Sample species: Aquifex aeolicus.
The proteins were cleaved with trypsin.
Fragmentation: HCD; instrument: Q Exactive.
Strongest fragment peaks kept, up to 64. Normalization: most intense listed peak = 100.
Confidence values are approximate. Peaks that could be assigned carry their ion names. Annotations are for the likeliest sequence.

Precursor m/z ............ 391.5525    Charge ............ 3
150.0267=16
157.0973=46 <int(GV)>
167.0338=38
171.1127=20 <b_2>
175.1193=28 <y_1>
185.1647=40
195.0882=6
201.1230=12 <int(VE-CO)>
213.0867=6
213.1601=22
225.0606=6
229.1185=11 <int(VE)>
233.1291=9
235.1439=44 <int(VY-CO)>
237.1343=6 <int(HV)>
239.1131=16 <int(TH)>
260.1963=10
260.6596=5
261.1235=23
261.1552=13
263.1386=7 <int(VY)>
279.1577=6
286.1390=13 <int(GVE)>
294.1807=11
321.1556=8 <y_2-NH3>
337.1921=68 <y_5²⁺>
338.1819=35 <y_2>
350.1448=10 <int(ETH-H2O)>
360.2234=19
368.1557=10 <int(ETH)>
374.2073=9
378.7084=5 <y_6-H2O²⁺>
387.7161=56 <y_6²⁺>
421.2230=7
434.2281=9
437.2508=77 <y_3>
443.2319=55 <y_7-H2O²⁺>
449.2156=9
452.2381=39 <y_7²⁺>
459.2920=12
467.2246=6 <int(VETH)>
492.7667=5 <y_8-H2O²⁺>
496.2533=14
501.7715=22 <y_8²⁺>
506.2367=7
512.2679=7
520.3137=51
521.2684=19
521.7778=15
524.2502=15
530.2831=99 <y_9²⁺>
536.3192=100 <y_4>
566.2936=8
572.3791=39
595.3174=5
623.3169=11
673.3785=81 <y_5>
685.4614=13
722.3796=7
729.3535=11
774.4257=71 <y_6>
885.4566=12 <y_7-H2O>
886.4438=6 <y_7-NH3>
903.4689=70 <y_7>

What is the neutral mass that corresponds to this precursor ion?
By the relation M = (m/z − 1.00728) × 3, M is 1171.636 Da.

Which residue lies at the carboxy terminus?
Arginine, R.

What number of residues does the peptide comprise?
10 amino acid residues.

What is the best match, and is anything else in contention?
LGVETHVVYR, 99%